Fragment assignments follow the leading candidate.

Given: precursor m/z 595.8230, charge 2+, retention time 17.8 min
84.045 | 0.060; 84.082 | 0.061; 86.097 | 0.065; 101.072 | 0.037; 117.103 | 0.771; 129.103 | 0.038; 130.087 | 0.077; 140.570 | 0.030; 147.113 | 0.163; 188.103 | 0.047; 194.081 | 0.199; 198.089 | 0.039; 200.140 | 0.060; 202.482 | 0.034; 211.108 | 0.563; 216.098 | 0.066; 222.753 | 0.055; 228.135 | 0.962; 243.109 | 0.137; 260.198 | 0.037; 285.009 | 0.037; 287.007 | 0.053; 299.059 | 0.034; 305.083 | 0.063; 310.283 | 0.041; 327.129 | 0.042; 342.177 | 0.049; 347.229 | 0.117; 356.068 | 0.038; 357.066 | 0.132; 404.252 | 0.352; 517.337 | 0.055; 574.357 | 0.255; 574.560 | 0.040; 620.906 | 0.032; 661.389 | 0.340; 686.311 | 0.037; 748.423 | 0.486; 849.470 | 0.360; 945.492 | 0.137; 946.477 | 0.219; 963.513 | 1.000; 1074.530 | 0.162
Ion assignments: 84.045 Q-NH3 immonium | 84.082 K-NH3 immonium | 86.097 L/I immonium | 101.072 Q immonium | 129.103 y1-H2O | 130.087 y1-NH3 | 147.113 y1 | 188.103 int(NT-CO) | 198.089 int(NT-H2O) | 200.140 a2 | 211.108 b2-NH3 | 216.098 int(NT) | 228.135 b2 | 243.109 int(QN) | 260.198 y2 | 342.177 b3 | 347.229 y3 | 404.252 y4 | 517.337 y5 | 574.357 y6 | 661.389 y7 | 748.423 y8 | 849.470 y9 | 963.513 y10
Call: VQNTSSGLGSIK
Assignment confidence: high
Elemental formula: C49H87N15O19
Calculated monoisotopic mass: 1189.6303 Da
Precursor error: +1.0 ppm
Bonds covered: 10 of 11

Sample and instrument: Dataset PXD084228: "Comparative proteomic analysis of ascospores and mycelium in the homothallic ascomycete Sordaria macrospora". The sample derives from Sordaria macrospora. Recorded for this sample: genotype: wild type; medium: SWG medium. Digested with trypsin. The peptide ions were fragmented by HCD; the mass spectrometer was Q Exactive HF.